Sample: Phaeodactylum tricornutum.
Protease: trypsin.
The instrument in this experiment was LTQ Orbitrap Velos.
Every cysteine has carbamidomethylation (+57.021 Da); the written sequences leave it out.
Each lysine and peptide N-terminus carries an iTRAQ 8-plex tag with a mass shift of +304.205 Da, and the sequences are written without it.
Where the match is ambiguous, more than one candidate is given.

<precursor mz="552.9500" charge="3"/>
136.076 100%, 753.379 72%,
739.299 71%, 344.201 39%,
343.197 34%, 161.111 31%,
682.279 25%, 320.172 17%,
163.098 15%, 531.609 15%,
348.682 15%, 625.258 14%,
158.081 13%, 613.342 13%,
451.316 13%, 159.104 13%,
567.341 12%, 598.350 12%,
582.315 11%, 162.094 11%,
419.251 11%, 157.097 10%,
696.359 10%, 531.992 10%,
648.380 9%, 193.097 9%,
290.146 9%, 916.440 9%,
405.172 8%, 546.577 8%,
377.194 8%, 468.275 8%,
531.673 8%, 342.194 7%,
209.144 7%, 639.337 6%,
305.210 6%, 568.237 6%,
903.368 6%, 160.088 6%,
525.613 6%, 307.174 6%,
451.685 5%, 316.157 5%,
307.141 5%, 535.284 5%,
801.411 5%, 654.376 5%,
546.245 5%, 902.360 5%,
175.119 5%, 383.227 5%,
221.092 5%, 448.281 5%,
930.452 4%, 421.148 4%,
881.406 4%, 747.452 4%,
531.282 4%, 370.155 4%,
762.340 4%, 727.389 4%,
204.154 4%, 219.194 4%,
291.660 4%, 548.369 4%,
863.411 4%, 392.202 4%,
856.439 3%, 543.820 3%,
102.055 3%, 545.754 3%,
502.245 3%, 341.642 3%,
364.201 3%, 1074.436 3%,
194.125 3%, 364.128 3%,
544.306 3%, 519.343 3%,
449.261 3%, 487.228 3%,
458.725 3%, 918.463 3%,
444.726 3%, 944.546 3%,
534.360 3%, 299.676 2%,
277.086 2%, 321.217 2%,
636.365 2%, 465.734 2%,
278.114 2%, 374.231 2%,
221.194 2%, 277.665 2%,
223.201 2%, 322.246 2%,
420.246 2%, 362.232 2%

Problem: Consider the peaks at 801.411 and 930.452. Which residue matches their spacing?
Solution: Observed difference: 129.041. Matching residue: glutamate (E). Residue mass: 129.043.

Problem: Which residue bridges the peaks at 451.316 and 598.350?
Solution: The spacing comes out at 147.034. That corresponds to methionine (M) with oxidation, residue mass 147.035.

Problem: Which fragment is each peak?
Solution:
ion	m/z
imm E	102.055
imm Y	136.076
y2(2+)	299.676
intact tag	305.210
y3(2+)	364.201
y1	451.316
b1	468.275
y5(2+)	502.245
y6(2+)	545.754
b2	567.341
y2	598.350
b3-H2O	636.365
b3	654.376
y3	727.389
b4	801.411
y4	856.439
b5	930.452

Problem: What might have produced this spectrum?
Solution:
1) YVSM[Oxidation]EEM[Oxidation]K, probability 99%

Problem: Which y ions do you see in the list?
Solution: y1, y2, y3, y4, y5 and y6.

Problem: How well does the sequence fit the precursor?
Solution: The calculated value is m/z 552.9526, and the resulting error is -4.7 ppm.

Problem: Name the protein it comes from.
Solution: isopentenyl-diphosphate Delta-isomerase (PTTT1_LOCUS11233, A0A8J9S1E4), residues 185 to 192.